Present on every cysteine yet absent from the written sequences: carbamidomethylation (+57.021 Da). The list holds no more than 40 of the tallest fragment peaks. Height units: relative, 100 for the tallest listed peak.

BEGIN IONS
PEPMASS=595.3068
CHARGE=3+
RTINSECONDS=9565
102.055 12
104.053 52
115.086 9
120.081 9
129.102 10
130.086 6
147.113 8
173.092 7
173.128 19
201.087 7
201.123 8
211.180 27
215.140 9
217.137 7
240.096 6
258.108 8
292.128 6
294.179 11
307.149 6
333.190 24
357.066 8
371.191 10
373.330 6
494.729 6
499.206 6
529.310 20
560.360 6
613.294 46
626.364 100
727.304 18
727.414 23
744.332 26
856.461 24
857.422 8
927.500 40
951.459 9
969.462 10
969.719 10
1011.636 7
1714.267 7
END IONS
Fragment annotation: {"y1 +K": 147.113, "y2 +W": 333.190, "y4 +PV": 529.310, "y5 +P": 626.364, "y6 +T": 727.414, "y7 +E": 856.461, "y8 +A": 927.500, "b2 +QE": 258.108, "b3 +L": 371.191, "b5 +NQ": 613.294, "b6 +M": 744.332, "b7 +L": 857.422, "y1-18": 129.102, "y1-17": 130.086, "b2-18": 240.096, "b6-17": 727.304, "internal-AE-28": 173.092, "internal-AE": 201.087, "internal-PPV": 294.179, "Imm-E": 102.055, "Imm-M": 104.053}
Matches:
1) QELNQMLAETPPVWK, near certain, 99%
Mods: none | Calculated monoisotopic mass: 1782.8975 Da | Precursor error: +0.6 ppm | Matched intensity: 73% | Backbone bonds with an ion: 11 of 14 | Protein: Calcium uptake protein 3, mitochondrial (MICU3, Q86XE3) | Location: 189-203 | Order taken from the database: Q1-E2, N4-Q5, P12-V13

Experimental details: organism=Homo sapiens. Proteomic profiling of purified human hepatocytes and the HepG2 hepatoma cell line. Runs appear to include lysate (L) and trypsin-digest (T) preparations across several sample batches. Recorded for this sample: method: Q Exactive, LC-MS/MS. For digestion, trypsin was used. Fragmentation = HCD.